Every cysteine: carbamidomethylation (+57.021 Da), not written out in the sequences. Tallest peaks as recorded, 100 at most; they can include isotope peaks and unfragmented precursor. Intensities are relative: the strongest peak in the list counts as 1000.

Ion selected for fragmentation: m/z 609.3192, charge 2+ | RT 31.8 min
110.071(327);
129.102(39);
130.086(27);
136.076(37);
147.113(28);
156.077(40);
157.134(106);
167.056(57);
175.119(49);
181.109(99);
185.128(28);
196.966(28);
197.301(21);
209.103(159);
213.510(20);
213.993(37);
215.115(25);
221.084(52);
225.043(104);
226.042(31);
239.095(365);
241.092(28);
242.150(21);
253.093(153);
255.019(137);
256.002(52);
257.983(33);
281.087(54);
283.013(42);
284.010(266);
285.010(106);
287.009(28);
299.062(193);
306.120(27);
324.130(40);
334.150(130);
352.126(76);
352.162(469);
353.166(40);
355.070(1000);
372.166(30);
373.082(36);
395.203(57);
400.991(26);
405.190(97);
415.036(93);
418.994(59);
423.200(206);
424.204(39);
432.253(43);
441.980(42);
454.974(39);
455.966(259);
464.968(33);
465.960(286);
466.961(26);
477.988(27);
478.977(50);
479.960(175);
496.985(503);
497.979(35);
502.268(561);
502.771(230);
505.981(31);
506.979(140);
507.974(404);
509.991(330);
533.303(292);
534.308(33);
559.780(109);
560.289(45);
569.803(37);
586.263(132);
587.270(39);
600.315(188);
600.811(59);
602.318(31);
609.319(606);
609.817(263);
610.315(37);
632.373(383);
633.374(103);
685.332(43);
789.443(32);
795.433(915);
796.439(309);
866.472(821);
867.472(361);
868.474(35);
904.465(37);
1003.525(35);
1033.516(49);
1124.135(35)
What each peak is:
175.119,y1
432.253,y4
533.303,y5
632.373,y6
795.433,y7
866.472,y8
1003.525,y9
502.268,y9^2+
559.780,y10^2+
352.162,b3
423.200,b4
586.263,b5
685.332,b6
215.115,y2-17
334.150,b3-18
405.190,b4-18
395.203,a4
600.315,precursor-18^2+
609.319,precursor^2+
181.109,int. HA-28
209.103,int. HA
253.093,int. DH
324.130,int. DHA
372.166,int. HAY
110.071,H immonium
136.076,Y immonium
353.166,b3 isotope
424.204,b4 isotope
502.771,y9^2+ isotope
534.308,y5 isotope
587.270,b5 isotope
609.817,precursor^2+ isotope
610.315,precursor^2+ 2nd isotope
633.374,y6 isotope
796.439,y7 isotope
867.472,y8 isotope
868.474,y8 2nd isotope
Suggested sequence: VDHAYVTSIGR - almost certain, 99%
Chemical formula: C53H84N16O17
Calculated monoisotopic mass: 1216.6200 Da
Mass error: +3.1 ppm
Matched intensity: 56%
Bonds covered: 8 of 10
Protein: Chloride channel protein 2 (CLCN2, P51788)
Taxon: Homo sapiens
Order not fixed by the main ion series: S8-G10

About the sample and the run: The biological material was derived from Homo sapiens. Fragmented using HCD.